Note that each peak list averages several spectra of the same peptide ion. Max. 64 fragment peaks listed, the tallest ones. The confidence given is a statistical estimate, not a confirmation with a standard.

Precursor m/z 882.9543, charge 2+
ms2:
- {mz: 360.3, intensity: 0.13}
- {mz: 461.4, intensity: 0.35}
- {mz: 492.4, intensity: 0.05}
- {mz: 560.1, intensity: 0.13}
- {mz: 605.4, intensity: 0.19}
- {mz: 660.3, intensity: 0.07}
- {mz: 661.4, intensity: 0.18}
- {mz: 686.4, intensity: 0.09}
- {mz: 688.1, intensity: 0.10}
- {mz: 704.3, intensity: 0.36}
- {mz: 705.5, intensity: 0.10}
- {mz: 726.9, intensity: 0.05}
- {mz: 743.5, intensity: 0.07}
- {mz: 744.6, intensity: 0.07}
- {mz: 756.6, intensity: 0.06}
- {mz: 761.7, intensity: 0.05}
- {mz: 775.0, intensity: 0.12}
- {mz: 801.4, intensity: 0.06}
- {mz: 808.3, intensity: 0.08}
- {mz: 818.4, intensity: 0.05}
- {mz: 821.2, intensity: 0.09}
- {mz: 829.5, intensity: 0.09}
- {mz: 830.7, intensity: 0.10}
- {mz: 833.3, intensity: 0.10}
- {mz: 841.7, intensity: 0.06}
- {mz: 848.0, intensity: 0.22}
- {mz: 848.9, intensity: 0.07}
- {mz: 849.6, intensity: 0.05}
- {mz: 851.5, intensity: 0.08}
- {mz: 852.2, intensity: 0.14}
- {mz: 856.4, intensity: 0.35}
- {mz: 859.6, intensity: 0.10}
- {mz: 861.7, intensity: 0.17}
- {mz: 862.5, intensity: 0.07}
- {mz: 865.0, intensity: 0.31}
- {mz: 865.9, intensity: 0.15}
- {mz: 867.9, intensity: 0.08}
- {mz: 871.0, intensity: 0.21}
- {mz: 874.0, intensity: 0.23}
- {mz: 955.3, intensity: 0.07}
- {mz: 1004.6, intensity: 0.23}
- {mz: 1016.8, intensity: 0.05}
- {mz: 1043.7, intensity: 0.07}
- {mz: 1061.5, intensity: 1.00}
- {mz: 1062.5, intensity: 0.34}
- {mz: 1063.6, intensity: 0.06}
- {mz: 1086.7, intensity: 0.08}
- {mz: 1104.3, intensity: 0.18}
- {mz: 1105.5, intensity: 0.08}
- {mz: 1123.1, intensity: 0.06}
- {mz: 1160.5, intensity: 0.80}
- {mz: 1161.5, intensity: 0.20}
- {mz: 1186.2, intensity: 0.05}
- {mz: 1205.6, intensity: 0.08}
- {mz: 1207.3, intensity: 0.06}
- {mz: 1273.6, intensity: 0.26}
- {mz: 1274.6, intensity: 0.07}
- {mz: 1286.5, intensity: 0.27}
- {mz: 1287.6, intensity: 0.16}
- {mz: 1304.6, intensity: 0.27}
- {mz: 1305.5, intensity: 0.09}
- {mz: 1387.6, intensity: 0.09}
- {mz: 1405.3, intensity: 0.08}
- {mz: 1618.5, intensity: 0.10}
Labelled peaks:
| m/z | ion |
|---|---|
| 1061.5 | y10 |
| 1160.5 | y11 |
| 704.3 | b6 |
| 461.4 | y4 |
| 1062.5 | y10 13C |
| 1286.5 | b12-H2O |
| 1304.6 | b12 |
| 1273.6 | y12 |
| 874.0 | p-H2O(2+) |
| 1004.6 | y9 |
| 1161.5 | y11 13C |
| 605.4 | b5 |
| 1104.3 | b10 |
| 661.4 | y6 |
| 360.3 | y3 |
| 560.1 | y5 |
| 775.0 | y14(2+) |
| 1387.6 | b13-H2O |
| 1305.5 | b12 13C |
| 686.4 | b6-H2O |
| 1105.5 | b10 13C |
| 1205.6 | b11 |
| 743.5 | b7-H2O |
| 1274.6 | y12 13C |
| 756.6 | y7-H2O |
| 492.4 | b4 |
Top hit: TDFQIVGDDLTVTNVK (99%)
Protein match: Enolase 1-1 (eno101, P40370)
Protein positions: 313-328
Organism: Schizosaccharomyces pombe
Stretches of unproven order: T1-D2, F3-Q4, D8-L10, N14-K16

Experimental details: Organism: Schizosaccharomyces pombe. Fragmentation: CID. Fragment tolerance: 0.5 m/z.